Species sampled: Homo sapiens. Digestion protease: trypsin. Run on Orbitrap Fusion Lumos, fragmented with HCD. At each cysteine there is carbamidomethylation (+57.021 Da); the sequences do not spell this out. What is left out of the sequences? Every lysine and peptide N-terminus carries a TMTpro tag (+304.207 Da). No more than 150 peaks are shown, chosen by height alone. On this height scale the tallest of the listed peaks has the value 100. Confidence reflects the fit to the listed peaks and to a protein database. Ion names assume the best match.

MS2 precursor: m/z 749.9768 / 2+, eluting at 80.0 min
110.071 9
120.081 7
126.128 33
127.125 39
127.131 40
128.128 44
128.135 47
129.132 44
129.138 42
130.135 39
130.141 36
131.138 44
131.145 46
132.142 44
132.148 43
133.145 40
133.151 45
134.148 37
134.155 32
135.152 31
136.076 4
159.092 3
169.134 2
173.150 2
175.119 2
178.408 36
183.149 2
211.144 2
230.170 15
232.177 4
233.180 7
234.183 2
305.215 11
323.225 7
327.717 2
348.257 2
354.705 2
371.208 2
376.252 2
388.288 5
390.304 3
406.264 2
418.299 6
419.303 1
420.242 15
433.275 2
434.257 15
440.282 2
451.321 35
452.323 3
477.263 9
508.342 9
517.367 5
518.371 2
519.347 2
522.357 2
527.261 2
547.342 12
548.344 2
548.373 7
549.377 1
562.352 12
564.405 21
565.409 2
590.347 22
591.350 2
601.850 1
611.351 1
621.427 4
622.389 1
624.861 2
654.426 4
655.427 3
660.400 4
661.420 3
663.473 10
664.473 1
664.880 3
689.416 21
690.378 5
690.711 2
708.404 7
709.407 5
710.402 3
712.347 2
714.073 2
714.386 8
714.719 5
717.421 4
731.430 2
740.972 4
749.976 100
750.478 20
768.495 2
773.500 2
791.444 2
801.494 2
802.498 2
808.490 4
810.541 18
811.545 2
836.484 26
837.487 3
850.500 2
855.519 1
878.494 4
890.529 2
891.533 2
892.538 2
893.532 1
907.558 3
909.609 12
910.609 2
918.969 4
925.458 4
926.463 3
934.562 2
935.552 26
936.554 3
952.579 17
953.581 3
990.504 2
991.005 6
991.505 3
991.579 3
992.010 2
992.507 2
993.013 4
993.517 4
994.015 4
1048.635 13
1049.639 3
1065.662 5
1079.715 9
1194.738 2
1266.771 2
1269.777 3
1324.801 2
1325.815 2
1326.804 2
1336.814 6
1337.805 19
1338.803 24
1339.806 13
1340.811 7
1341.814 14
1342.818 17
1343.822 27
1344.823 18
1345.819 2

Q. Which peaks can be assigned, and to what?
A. 120.081: immonium F; 126.128: reporter; 127.125: reporter; 127.131: reporter; 128.128: reporter; 128.135: reporter; 129.132: reporter; 129.138: reporter; 130.135: reporter; 130.141: reporter; 131.138: reporter; 131.145: reporter; 132.142: reporter; 132.148: reporter; 133.145: reporter; 133.151: reporter; 134.148: reporter; 134.155: reporter; 135.152: reporter; 305.215: tag ion; 420.242: b1; 451.321: y1; 452.323: y1+i; 477.263: b2; 562.352: a3; 564.405: y2; 565.409: y2+i; 590.347: b3; 591.350: b3+i; 661.420: a4; 663.473: y3; 664.473: y3+i; 689.416: b4; 740.972: precursor-H2O(2+); 749.976: precursor(2+); 750.478: precursor(2+)+i; 808.490: a5; 810.541: y4; 811.545: y4+i; 836.484: b5; 837.487: b5+i; 907.558: a6; 909.609: y5; 910.609: y5+i; 935.552: b6; 936.554: b6+i; 1048.635: b7; 1049.639: b7+i; 1079.715: y7

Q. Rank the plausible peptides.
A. DGIVFVLK
Confidence in the match: high